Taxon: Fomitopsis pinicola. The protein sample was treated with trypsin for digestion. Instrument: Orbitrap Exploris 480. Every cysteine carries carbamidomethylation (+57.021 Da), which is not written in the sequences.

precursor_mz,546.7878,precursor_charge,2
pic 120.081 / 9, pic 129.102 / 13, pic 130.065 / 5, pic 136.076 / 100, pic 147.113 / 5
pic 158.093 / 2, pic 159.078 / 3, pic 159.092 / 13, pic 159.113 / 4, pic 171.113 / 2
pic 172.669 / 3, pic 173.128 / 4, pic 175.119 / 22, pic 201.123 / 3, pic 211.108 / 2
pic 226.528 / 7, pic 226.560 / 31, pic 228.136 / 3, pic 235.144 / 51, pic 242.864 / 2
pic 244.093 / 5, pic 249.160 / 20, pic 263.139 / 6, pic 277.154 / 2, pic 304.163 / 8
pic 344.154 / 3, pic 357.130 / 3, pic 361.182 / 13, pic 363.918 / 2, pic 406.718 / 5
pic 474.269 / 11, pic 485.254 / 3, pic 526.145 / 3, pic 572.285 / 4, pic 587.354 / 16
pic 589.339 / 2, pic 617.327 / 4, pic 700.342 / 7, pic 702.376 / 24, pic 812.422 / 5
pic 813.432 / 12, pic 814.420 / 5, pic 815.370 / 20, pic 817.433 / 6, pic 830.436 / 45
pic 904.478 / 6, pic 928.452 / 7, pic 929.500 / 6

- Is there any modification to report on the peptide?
  Nope.

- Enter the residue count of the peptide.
  It has 9 residues.

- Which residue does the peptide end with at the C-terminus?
  Arginine, i.e. R.

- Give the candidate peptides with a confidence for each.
  YVQDILGER (0.99)

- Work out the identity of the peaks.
  Y immonium at 136.08; y1-17 at 158.09; internal LG at 171.11; y1 at 175.12; internal VQ at 228.14; a2 at 235.14; internal QD at 244.09; b2 at 263.14; y2 at 304.16; y3-17 at 344.15; y3 at 361.18; y7-18^2 at 406.72; y4 at 474.27; y5 at 587.35; y6 at 702.38; y7-18 at 812.42; y7 at 830.44; y8 at 929.50
Further peaks fit a co-eluting peptide: YLDQSFYR/2 at m/z 546.26, with b2 at 277.15; y3 at 485.25; y4 at 572.29; y5 at 700.34; y6 at 815.37; y7 at 928.45